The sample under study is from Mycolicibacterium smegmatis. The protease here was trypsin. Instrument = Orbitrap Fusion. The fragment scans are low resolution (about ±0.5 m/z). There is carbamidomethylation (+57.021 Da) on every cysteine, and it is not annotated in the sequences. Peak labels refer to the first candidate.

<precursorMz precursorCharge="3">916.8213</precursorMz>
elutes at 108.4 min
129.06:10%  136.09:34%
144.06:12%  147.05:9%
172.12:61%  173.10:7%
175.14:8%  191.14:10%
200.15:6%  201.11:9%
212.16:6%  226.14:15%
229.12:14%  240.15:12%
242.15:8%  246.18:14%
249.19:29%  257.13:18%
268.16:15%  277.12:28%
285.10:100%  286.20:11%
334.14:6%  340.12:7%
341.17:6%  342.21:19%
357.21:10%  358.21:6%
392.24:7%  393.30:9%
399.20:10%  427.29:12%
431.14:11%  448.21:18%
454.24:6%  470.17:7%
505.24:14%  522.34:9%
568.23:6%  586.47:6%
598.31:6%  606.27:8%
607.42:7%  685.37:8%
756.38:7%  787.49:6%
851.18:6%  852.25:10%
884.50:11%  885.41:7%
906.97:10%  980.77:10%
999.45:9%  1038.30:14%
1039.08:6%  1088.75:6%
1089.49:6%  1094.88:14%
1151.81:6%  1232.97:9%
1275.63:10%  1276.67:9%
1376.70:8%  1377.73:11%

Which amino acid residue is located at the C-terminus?
Lysine, i.e. K.

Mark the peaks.
y1 147.05 | y2 246.18 | y3 393.30 | y4 522.34 | y5 685.37 | y6 756.38 | y7 884.50 | y8 999.45 | y10 1275.63 | y11 1376.70 | y16²⁺ 980.77 | y17²⁺ 1038.30 | y18²⁺ 1094.88 | y20²⁺ 1232.97 | b2 172.12 | b3 285.10 | b4 448.21 | y1-H2O 129.06 | y2-NH3 229.12 | y4-NH3 505.24 | y14-H2O²⁺ 851.18 | b3-NH3 268.16 | b4-NH3 431.14 | a2 144.06 | a3 257.13 | Y immonium 136.09 | y10 isotope 1276.67

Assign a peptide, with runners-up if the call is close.
NGIYIIDLQQTLTYIDKAYEFVK
Match confidence: 99%

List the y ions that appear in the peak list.
y1, y2, y3, y4, y5, y6, y7, y8, y10, y11, y16, y17, y18 and y20.

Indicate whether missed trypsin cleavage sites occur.
1, C-terminal to K17.

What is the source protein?
Small ribosomal subunit protein uS2 (rpsB, A0QVB8), residues 36 to 58.